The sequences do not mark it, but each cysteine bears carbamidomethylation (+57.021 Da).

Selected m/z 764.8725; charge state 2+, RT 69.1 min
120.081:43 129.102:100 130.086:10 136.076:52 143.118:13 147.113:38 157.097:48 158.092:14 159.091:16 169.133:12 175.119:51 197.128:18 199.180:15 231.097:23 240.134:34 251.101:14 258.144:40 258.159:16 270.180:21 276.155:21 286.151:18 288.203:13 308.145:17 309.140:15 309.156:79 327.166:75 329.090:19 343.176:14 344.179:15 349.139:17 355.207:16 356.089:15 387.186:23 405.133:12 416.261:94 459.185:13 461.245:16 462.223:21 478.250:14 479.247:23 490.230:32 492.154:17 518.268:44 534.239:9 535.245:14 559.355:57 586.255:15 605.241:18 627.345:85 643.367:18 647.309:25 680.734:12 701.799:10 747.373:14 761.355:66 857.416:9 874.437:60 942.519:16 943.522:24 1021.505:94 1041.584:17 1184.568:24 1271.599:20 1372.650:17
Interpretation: (+43.01)-ITSYFLNEGSQAR (confidence 99%)
Monoisotopic mass: 1527.7318 Da
From protein: Ribonuclease H2 subunit A (RNASEH2A, O75792)
Location: 268-280
Measured neutral mass: 1527.730 Da
Order taken from the database: S10-A12
Labelled peaks:
a1+ 129.10
y9+ 1021.51
b3-H2O+ 327.17
y7+ 761.36
y8+ 874.44
immonium Y 136.08
y1+ 175.12
b1+ 157.10
y5+ 518.27
immonium F 120.08
b2+ 258.14
b2-H2O+ 240.13
b4-H2O+ 490.23
y6+ 647.31
y10+ 1184.57
y11+ 1271.60
y12+ 1372.65
y4+ 461.25
y1-NH3+ 158.09
internal SY 251.10
y8-NH3+ 857.42

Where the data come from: Species sampled: Homo sapiens. Conditions of this sample: clinical group: histologically normal; time: adult; material: CD4+ T cells; extract: basic reversed-phase peptide fractionation; method: basic reversed-phase fractionation, LTQ Orbitrap Elite; fraction: 15. Peptides were generated by digestion with trypsin. Which fragmentation method? HCD.